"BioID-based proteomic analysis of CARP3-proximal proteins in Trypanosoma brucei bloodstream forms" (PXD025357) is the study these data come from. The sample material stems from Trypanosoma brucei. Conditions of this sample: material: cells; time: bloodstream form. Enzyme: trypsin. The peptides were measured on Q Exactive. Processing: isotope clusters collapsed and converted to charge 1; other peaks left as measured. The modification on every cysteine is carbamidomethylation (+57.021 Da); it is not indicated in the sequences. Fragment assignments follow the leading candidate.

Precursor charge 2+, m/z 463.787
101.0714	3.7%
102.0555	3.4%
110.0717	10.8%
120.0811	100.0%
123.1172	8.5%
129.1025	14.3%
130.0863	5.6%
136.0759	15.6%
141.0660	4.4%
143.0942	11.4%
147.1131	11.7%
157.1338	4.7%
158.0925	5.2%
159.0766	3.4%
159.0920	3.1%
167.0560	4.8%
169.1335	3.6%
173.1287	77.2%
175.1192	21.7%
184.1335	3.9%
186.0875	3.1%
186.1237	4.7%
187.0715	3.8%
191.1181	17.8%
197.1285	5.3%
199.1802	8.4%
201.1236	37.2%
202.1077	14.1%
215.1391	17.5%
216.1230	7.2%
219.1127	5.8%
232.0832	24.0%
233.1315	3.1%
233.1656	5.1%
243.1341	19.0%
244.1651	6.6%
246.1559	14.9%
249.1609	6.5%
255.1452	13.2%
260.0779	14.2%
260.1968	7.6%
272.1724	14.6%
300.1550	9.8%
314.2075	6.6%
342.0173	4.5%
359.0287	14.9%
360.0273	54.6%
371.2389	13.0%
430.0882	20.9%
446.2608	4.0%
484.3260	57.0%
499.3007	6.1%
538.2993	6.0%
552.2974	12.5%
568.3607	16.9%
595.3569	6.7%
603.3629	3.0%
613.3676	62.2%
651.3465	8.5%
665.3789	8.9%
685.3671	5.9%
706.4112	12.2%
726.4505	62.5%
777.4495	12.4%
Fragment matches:
m/z 175.12: y1 +R
m/z 272.17: y2 +P
m/z 371.24: y3 +V
m/z 484.33: y4 +I
m/z 613.37: y5 +E
m/z 726.45: y6 +L
m/z 201.12: b2 +SL
m/z 314.21: b3 +L
m/z 158.09: y1-NH3
m/z 255.15: y2-NH3
m/z 595.36: y5-H2O
m/z 173.13: a2
m/z 102.06: Imm-E
Candidate: SLLEIVPR (prob. 0.99)
PTMs: none
Formula: C42H75N11O12
Backbone bonds with an ion: 6 of 7
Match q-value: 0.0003
Protein: DNA-directed RNA polymerase subunit beta (Tb04.30O21.140, Q583H5)
Residues: 77-84
Protein's organism: Trypanosoma brucei
Measured neutral mass: 925.559 Da
Residues the ladder does not order: S1-L2